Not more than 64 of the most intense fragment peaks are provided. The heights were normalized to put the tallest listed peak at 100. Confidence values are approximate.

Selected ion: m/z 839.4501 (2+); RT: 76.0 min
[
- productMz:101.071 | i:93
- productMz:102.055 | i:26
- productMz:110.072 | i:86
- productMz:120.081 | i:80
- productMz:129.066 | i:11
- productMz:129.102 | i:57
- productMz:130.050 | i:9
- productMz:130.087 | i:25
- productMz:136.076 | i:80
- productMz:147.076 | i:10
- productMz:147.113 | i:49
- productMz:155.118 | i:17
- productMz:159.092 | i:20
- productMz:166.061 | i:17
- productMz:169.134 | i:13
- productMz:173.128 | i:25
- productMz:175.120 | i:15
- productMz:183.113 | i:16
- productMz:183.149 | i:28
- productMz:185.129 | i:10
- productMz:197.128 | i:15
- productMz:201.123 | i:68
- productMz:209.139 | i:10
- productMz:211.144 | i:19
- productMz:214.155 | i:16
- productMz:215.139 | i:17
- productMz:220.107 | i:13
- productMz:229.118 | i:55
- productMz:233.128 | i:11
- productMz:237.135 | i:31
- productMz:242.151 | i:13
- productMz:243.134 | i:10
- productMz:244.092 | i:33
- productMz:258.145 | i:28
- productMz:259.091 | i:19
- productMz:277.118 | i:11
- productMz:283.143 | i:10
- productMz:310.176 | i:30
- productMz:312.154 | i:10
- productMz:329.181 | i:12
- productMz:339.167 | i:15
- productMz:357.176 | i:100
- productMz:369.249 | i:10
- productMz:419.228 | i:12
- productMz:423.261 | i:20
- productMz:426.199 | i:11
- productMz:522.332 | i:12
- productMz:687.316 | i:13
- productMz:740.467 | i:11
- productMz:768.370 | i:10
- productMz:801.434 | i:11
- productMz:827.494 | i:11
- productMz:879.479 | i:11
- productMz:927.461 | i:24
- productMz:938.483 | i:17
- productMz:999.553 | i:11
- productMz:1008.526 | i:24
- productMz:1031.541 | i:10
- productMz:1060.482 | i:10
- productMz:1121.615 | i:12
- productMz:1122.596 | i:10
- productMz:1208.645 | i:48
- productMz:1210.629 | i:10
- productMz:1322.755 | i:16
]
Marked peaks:
- 101.071: immonium Q
- 102.055: immonium E
- 129.102: y1-H2O
- 130.087: y1-NH3
- 136.076: immonium Y
- 147.113: y1
- 201.123: a2
- 229.118: b2
- 310.176: y2
- 329.181: a3
- 339.167: b3-H2O
- 357.176: b3
- 423.261: y3
- 522.332: y4
- 879.479: y7
- 1008.526: y8
- 1121.615: y9
- 1208.645: y10
Leading candidate: IDQISIEELDVIYK (confidence 99%)
PTMs: none
Chemical formula: C76H124N16O26
Theoretical neutral mass: 1676.8873 Da
Matched intensity: 47%
Backbone bonds with an ion: 10 of 13
Neutral mass: 1676.886 Da
Order not shown by the fragments: I1-D2, E8-D10

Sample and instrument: Sample: Drosophila melanogaster. Digestion enzyme: trypsin. Run on Q Exactive, fragmented with HCD.